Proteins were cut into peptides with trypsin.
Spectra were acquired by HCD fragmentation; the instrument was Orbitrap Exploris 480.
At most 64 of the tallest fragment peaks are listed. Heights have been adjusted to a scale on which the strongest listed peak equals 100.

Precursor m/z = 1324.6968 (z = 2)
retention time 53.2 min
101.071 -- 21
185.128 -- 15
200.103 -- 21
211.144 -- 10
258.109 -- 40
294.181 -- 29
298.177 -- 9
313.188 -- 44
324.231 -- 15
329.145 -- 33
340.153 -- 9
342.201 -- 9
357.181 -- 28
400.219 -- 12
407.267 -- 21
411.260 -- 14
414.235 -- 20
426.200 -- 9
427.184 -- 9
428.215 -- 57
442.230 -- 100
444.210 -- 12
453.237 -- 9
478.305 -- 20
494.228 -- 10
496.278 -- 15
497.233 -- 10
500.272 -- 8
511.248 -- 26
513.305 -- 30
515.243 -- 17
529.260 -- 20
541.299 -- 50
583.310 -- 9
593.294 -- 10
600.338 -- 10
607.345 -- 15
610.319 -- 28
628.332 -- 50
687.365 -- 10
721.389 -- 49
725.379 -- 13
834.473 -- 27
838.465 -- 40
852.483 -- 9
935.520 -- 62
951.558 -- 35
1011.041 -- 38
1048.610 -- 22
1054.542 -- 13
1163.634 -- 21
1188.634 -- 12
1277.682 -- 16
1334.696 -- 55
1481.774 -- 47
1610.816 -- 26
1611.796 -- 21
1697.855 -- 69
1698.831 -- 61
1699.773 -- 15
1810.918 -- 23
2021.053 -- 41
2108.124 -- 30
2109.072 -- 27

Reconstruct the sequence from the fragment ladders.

The precursor ion at m/z 1324.6968 carries charge 2+, so its neutral mass is 2647.379 Da.

The y series is read from the C-terminus and starts from water plus a proton (19.018):
y2 294.181: +275.163 = tentatively F + K, order unknown
y3 407.267: +113.086 = L/I
y4 478.305: +71.038 = A
y5 607.345: +129.040 = E
y6 721.389: +114.044 = N
y7 834.473: +113.084 = L/I
y8 935.520: +101.047 = T
y9 1048.610: +113.090 = L/I
y10 1163.634: +115.024 = D
y11 1277.682: +114.048 = N
y12 1334.696: +57.014 = G
y13 1481.774: +147.078 = F
y14 1610.816: +129.042 = E
y15 1697.855: +87.039 = S
y 2108.124: +410.269 = a gap of unknown composition
From the final y ion to the full peptide (MH+): 540.26 = a gap of unknown composition

The b series is read from the N-terminus and starts from a proton (1.007):
b2 185.128: +184.121 = tentatively A + L/I, order unknown
b3 313.188: +128.060 = Q
b4 442.230: +129.042 = E
b5 541.299: +99.069 = V
b6 628.332: +87.033 = S
b7 725.379: +97.047 = P
b8 838.465: +113.086 = L/I
b9 951.558: +113.093 = L/I

Partial sequence: <gap 184.121>QEVSPLLSEFGNDLTLNEAL<gap 275.163>. Each L may be isoleucine.

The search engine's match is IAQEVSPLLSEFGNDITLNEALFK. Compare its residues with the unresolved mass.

The gap of 184.121 is IA, calculated 184.121.
The gap of 275.163 is FK, calculated 275.163.
Whole peptide: calculated 2647.374 Da, measured 2647.379.

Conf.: almost certain, 99%
Fragment ions:
| m/z | ion |
|---|---|
| 101.071 | imm Q |
| 185.128 | b2 |
| 200.103 | int. AQ |
| 211.144 | int. PL |
| 258.109 | int. QE |
| 294.181 | y2 |
| 298.177 | int. SPL |
| 313.188 | b3 |
| 324.231 | int. PLL |
| 329.145 | int. AQE |
| 357.181 | int. QEV |
| 407.267 | y3 |
| 411.260 | int. SPLL |
| 414.235 | a4 |
| 428.215 | int. AQEV |
| 442.230 | b4 |
| 444.210 | int. QEVS |
| 478.305 | y4 |
| 513.305 | a5 |
| 541.299 | b5 |
| 600.338 | a6 |
| 607.345 | y5 |
| 610.319 | b6-H2O |
| 628.332 | b6 |
| 721.389 | y6 |
| 725.379 | b7 |
| 834.473 | y7 |
| 838.465 | b8 |
| 935.520 | y8 |
| 951.558 | b9 |
| 1011.041 | y18^2+ |
| 1048.610 | y9 |
| 1054.542 | y19^2+ |
| 1163.634 | y10 |
| 1277.682 | y11 |
| 1334.696 | y12 |
| 1481.774 | y13 |
| 1610.816 | y14 |
| 1697.855 | y15 |
| 1810.918 | y16 |
| 2021.053 | y18 |
| 2108.124 | y19 |